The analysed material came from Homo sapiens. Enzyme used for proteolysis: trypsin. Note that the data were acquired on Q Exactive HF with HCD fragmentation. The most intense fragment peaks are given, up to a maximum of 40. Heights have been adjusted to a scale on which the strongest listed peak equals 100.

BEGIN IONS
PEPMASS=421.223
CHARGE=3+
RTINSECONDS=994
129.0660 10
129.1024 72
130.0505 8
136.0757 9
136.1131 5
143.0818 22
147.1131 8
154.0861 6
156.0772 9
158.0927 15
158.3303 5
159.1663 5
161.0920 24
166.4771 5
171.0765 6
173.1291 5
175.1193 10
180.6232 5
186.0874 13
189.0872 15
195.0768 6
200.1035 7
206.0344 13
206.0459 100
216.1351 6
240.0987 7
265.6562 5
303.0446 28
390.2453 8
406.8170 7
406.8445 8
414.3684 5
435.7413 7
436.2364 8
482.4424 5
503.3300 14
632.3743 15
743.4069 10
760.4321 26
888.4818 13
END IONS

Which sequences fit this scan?
1. STNAQQELRSK, 99%

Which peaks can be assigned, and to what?
129.1024 is y1-H2O, 760.4321 is y6, 161.0920 is a2, 189.0872 is b2, 632.3743 is y5, 503.3300 is y4, 743.4069 is y6-NH3, 390.2453 is y3, 147.1131 is y1, 436.2364 is y7-NH3++, 435.7413 is y7-H2O++, 171.0765 is b2-H2O, 216.1351 is y2-H2O

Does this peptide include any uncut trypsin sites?
1 missed: after R9.

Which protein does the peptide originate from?
Myosin-14 (MYH14, Q7Z406), residues 1178 to 1188.